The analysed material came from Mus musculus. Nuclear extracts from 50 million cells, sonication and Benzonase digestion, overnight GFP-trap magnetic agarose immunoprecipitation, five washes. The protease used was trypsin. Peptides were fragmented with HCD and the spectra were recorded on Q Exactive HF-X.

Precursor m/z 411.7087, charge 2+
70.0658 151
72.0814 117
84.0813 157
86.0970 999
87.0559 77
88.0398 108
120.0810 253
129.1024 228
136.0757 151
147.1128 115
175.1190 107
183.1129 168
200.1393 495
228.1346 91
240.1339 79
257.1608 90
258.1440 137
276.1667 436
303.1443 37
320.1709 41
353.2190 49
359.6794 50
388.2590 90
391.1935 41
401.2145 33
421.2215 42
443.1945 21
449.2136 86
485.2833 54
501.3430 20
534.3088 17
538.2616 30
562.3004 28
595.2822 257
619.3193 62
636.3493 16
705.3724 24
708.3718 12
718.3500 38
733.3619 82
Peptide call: NLGFDTR
Match confidence: almost certain
Mods: none
Theoretical neutral mass: 821.4032 Da
Error: -0.4 ppm
Protein's organism: Mus musculus
Stretches of unproven order: none
Matched peaks:
* 175.1190 = y1
* 276.1667 = y2
* 391.1935 = y3
* 538.2616 = y4
* 595.2822 = y5
* 708.3718 = y6
* 228.1346 = b2
* 87.0559 = a1
* 200.1393 = a2
* 257.1608 = a3
* 86.0970 = imm(L/I)
* 88.0398 = imm(D)
* 120.0810 = imm(F)
Probably co-isolated: YRELGNIIQK, 3+, precursor 411.90. Ions: y1 147.1128, b2 320.1709, b3 449.2136, y4 501.3430, b4 562.3004, b5 619.3193, b6 733.3619